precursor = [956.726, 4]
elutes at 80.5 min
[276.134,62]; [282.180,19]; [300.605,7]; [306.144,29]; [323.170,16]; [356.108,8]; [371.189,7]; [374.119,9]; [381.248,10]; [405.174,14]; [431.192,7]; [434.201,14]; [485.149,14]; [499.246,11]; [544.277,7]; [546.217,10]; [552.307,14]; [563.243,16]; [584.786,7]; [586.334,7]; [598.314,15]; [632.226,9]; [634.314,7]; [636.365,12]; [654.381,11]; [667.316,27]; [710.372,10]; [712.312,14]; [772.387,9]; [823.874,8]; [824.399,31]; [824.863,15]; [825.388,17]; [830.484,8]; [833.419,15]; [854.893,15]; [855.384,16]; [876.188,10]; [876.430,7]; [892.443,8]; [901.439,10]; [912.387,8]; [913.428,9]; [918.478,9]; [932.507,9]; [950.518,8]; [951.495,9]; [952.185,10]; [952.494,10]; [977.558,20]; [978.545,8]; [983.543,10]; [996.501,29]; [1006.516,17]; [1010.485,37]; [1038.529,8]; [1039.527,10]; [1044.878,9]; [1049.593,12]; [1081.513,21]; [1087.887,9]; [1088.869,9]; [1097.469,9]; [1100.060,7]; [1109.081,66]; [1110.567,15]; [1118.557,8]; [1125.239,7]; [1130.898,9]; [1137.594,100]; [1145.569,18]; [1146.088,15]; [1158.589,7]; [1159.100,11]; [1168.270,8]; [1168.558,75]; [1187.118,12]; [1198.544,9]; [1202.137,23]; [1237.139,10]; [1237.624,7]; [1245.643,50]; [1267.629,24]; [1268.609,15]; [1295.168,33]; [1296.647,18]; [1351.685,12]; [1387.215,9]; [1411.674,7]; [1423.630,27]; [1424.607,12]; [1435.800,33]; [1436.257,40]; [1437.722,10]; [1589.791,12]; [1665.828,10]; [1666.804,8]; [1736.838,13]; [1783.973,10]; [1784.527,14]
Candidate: SAFQEEDFPALVSSVPKPGTAPTSLVSAWNSSSSSKK (0.90)
Bond coverage: 19 of 36
Species: Homo sapiens
Measured neutral mass: 3822.875 Da
Residues whose order the peaks leave open: S1-F3, F8-P9, A10-L11, P16-K17, P18-A21, P22-L25, S31-K37
Annotated peaks: 282.180 [int(PAL)]; 306.144 [b3]; 356.108 [int(EED-18)]; 371.189 [int(SSVP)]; 374.119 [int(EED)]; 381.248 [int(PALV)]; 405.174 [int(FQE)]; 431.192 [int(DFPA)]; 434.201 [b4]; 546.217 [b5-17]; 552.307 [int(PKPGTA)]; 563.243 [b5]; 584.786 [y11(2+)]; 634.314 [y12(2+)]; 710.372 [y7]; 824.399 [y8]; 833.419 [y16(2+)]; 996.501 [y20(2+)]; 1006.516 [y30(3+)]; 1010.485 [y9]; 1044.878 [y31(3+)]; 1081.513 [y10]; 1087.887 [y32(3+)]; 1100.060 [y22-18(2+)]; 1109.081 [y22(2+)]; 1130.898 [y33(3+)]; 1158.589 [y23(2+)]; 1159.100 [y23(2+) 13C]; 1168.558 [y11]; 1202.137 [y24(2+)]; 1237.139 [y25-17(2+)]; 1245.643 [y25(2+)]; 1267.629 [y12]; 1295.168 [y26(2+)]; 1387.215 [y28(2+)]; 1665.828 [y16]

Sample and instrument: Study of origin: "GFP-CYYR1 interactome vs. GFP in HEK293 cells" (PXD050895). Sample from Homo sapiens. The sample: strain: HEK293; material: cell lysate; extract: GFP-Trap affinity pull-down. Enzyme: trypsin. How were the spectra acquired? On Q Exactive HF-X, using HCD.